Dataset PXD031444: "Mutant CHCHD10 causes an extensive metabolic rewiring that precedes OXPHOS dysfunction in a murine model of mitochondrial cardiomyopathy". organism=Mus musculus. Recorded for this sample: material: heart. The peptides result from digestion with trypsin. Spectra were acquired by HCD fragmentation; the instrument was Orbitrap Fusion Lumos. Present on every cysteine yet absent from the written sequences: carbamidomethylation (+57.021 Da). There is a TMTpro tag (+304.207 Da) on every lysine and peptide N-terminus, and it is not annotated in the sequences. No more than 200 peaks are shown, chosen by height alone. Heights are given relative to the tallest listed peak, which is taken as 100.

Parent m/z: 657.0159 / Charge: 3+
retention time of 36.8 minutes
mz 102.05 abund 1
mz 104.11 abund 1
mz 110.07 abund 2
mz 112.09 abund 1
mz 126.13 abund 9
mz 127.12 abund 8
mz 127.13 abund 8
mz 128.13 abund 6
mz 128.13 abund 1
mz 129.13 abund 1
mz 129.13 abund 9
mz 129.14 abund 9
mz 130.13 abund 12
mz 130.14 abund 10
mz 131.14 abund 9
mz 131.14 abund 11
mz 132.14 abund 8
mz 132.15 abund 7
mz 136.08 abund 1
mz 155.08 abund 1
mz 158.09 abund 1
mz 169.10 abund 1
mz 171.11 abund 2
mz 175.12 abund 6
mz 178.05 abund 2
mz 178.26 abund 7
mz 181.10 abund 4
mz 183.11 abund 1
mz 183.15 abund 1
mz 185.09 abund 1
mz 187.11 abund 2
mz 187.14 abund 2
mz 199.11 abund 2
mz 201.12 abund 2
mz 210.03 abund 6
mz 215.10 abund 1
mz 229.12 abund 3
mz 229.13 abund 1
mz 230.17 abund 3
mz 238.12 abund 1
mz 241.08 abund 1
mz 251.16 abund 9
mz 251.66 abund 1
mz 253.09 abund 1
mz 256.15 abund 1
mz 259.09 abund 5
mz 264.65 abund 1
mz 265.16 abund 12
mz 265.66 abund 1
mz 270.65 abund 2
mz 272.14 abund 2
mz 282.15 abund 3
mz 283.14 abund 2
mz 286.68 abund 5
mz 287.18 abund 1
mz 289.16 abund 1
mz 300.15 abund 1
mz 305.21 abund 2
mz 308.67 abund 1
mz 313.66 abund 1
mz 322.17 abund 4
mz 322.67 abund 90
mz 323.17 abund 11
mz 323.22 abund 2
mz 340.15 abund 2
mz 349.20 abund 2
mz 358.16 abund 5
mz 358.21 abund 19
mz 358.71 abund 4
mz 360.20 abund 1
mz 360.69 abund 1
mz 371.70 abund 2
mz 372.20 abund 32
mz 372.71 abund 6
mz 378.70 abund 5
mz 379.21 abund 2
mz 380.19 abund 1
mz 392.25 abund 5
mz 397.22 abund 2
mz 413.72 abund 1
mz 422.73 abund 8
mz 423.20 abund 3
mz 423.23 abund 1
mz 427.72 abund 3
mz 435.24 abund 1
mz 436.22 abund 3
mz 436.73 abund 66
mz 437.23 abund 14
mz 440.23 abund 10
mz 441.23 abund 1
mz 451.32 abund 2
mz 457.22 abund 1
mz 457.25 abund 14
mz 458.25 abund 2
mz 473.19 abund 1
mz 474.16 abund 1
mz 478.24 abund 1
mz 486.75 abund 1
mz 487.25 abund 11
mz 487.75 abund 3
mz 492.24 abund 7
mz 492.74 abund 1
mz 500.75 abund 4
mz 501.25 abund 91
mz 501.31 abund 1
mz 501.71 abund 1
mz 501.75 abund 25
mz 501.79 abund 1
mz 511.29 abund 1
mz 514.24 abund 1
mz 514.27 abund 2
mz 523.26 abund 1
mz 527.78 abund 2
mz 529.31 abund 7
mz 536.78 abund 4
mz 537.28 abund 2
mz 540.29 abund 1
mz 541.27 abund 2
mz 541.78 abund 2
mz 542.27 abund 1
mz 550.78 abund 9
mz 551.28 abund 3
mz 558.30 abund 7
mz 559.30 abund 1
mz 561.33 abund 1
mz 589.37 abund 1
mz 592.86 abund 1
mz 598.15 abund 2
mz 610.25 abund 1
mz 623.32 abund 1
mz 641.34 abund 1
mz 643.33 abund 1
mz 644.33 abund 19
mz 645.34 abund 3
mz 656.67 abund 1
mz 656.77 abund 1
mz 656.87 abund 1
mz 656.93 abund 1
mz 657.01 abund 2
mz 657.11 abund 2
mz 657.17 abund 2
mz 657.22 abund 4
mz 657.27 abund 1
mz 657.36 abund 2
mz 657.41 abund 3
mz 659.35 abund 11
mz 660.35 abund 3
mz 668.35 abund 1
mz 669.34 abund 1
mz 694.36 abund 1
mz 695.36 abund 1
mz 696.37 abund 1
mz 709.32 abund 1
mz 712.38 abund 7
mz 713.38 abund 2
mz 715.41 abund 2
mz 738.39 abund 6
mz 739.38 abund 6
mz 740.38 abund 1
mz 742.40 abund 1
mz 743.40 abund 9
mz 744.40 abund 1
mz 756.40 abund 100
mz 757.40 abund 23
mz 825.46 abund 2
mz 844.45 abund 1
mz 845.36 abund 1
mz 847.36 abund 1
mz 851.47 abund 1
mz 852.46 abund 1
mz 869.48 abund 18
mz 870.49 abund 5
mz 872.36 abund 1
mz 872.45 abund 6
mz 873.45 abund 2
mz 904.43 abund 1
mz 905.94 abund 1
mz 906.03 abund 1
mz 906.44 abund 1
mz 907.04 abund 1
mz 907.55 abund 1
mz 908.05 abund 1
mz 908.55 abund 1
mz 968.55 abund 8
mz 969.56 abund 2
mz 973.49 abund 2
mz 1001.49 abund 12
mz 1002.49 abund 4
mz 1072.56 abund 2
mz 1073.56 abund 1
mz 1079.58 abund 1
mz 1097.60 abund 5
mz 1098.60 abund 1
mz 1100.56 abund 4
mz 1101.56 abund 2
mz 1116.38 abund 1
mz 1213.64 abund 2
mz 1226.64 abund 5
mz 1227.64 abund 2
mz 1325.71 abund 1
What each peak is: 175.12 y1 +R, 289.16 y2 +N, 360.20 y3 +A, 457.25 y4 +P, 229.13 y4^2+, 558.30 y5 +T, 659.35 y6 +T, 756.40 y7 +P, 378.70 y7^2+, 869.48 y8 +L, 435.24 y8^2+, 968.55 y9 +V, 1097.60 y10 +E, 1226.64 y11 +E, 1325.71 y12 +V, 392.25 b1 +S, 529.31 b2 +H, 265.16 b2^2+, 644.33 b3 +D, 322.67 b3^2+, 743.40 b4 +V, 372.20 b4^2+, 872.45 b5 +E, 436.73 b5^2+, 1001.49 b6 +E, 501.25 b6^2+, 1100.56 b7 +V, 550.78 b7^2+, 1213.64 b8 +L, 158.09 y1-17, 272.14 y2-17, 440.23 y4-17, 540.29 y5-18, 541.27 y5-17, 270.65 y5-18^2+, 641.34 y6-18, 738.39 y7-18, 739.38 y7-17, 851.47 y8-18, 852.46 y8-17, 1079.58 y10-18, 511.29 b2-18, 256.15 b2-18^2+, 313.66 b3-18^2+, 427.72 b5-18^2+, 492.24 b6-18^2+, 541.78 b7-18^2+, 501.31 a2, 715.41 a4, 844.45 a5, 973.49 a6, 1072.56 a7, 169.10 internal PA, 171.11 internal PT-28, 181.10 internal PT-18, 187.11 internal DV-28, 199.11 internal PT, 201.12 internal VE-28, 215.10 internal DV, 229.12 internal VE, 241.08 internal EE-18, 253.09 internal HD, 259.09 internal EE, 282.15 internal PTT-18, 283.14 internal PAN, 300.15 internal PTT, 340.15 internal VEE-18, 358.16 internal VEE, 473.19 internal DVEE, 102.05 immonium E, 110.07 immonium H, 112.09 immonium R-17, 305.21 tag ion, 126.13 reporter ion, 127.12 reporter ion, 127.13 reporter ion, 128.13 reporter ion, 128.13 reporter ion, 129.13 reporter ion, 129.13 reporter ion, 129.14 reporter ion, 130.13 reporter ion, 130.14 reporter ion, 131.14 reporter ion, 131.14 reporter ion, 132.14 reporter ion, 132.15 reporter ion, 265.66 b2^2+ isotope, 323.17 b3^2+ isotope, 372.71 b4^2+ isotope, 379.21 y7^2+ isotope, 437.23 b5^2+ isotope, 441.23 y4-17 isotope, 458.25 y4 isotope, 492.74 b6-18^2+ isotope, 501.75 b6^2+ isotope, 551.28 b7^2+ isotope, 559.30 y5 isotope, 645.34 b3 isotope, 660.35 y6 isotope, 740.38 y7-17 isotope, 744.40 b4 isotope, 757.40 y7 isotope, 870.49 y8 isotope, 873.45 b5 isotope, 969.56 y9 isotope, 1002.49 b6 isotope, 1073.56 a7 isotope, 1098.60 y10 isotope, 1101.56 b7 isotope, 1227.64 y11 isotope
Putative peptide: SHDVEEVLPTTPANR [secure, 99%]
Modified residues: only the fixed ones
Formula: C78[13C]7H138N22[15N]2O29
Matched intensity: 82%
Taxon: Mus musculus